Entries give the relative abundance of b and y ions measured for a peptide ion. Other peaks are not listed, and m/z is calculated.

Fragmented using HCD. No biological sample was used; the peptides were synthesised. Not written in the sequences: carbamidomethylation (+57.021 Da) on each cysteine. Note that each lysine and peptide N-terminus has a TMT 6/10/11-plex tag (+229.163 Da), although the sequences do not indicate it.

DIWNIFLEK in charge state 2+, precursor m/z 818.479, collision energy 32
(345.197, 90%) [b1]
(376.276, 66%) [y1]
(458.281, 78%) [b2]
(505.318, 45%) [y2]
(618.402, 47%) [y3]
(644.361, 45%) [b3]
(758.403, 86%) [b4]
(765.471, 100%) [y4]
(871.488, 76%) [b5]
(878.555, 36%) [y5]
(992.598, 51%) [y6]
(1018.556, 47%) [b6]
(1131.640, 28%) [b7]
(1178.677, 59%) [y7]
(1260.683, 29%) [b8]
(1291.761, 24%) [y8]

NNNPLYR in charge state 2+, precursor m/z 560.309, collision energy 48
(175.119, 90%) [y1]
(338.182, 12%) [y2]
(344.213, 38%) [b1]
(451.266, 2%) [y3]
(458.256, 61%) [b2]
(548.319, 20%) [y4]
(572.299, 100%) [b3]
(662.362, 3%) [y5]
(669.352, 10%) [b4]
(776.405, 3%) [y6]
(782.436, 4%) [b5]

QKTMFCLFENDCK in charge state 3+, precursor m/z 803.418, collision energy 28
(120.081, 3%) [imm(F)]
(326.170, 2%) [y3++]
(358.247, 7%) [b2++]
(376.276, 17%) [y1]
(383.192, 3%) [y4++]
(408.771, 8%) [b3++]
(447.713, 2%) [y5++]
(474.291, 28%) [b4++]
(521.247, 6%) [y6++]
(536.306, 60%) [y2]
(547.825, 33%) [b5++]
(577.789, 2%) [y7++]
(627.841, 86%) [b6++]
(651.333, 22%) [y3]
(684.383, 100%) [b7++]
(731.339, 3%) [y9++]
(757.917, 81%) [b8++]
(765.376, 49%) [y4]
(816.534, 2%) [b3]
(822.438, 77%) [b9++]
(879.460, 21%) [b10++]
(894.419, 38%) [y5]
(936.973, 39%) [b11++]
(947.575, 3%) [b4]
(1016.988, 4%) [b12++]
(1026.012, 7%) [y12++]
(1041.487, 26%) [y6]
(1094.643, 4%) [b5]
(1154.571, 8%) [y7]
(1254.674, 3%) [b6]
(1314.602, 4%) [y8]
(1367.758, 3%) [b7]
(1461.670, 3%) [y9]

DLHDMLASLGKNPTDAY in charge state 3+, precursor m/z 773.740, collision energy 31
(182.081, 8%) [y1]
(253.118, 3%) [y2]
(298.174, 6%) [b3++]
(345.197, 8%) [b1]
(355.687, 100%) [b4++]
(421.207, 97%) [b5++]
(458.281, 6%) [b2]
(477.749, 60%) [b6++]
(513.268, 45%) [b7++]
(547.788, 65%) [y8++]
(556.784, 22%) [b8++]
(566.246, 17%) [y5]
(595.340, 8%) [b3]
(604.330, 12%) [y9++]
(613.326, 2%) [b9++]
(641.837, 5%) [b10++]
(680.289, 5%) [y6]
(710.367, 15%) [b4]
(820.466, 29%) [b11++]
(841.408, 9%) [b5]
(877.487, 37%) [b12++]
(954.492, 8%) [b6]
(1025.529, 8%) [b7]
(1034.051, 2%) [b15++]
(1037.547, 5%) [y7]
(1094.568, 23%) [y8]
(1112.561, 2%) [b8]
(1207.652, 6%) [y9]
(1294.684, 6%) [y10]
(1365.721, 5%) [y11]

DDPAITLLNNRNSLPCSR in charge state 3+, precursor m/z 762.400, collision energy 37
(175.119, 18%) [y1]
(262.151, 5%) [y2]
(345.197, 18%) [b1]
(460.224, 90%) [b2]
(495.251, 2%) [y8++]
(519.234, 26%) [y4]
(552.272, 4%) [y9++]
(557.277, 4%) [b3]
(609.294, 2%) [y10++]
(628.314, 23%) [b4]
(632.318, 6%) [y5]
(719.350, 8%) [y6]
(722.378, 2%) [y12++]
(726.904, 3%) [b11++]
(741.398, 17%) [b5]
(772.902, 4%) [y13++]
(783.925, 3%) [b12++]
(827.442, 10%) [b13++]
(829.444, 3%) [y14++]
(833.393, 11%) [y7]
(842.446, 13%) [b6]
(864.962, 3%) [y15++]
(883.984, 15%) [b14++]
(913.489, 100%) [y16++]
(955.530, 5%) [b7]
(971.002, 9%) [y17++]
(1056.041, 4%) [b17++]
(1068.614, 2%) [b8]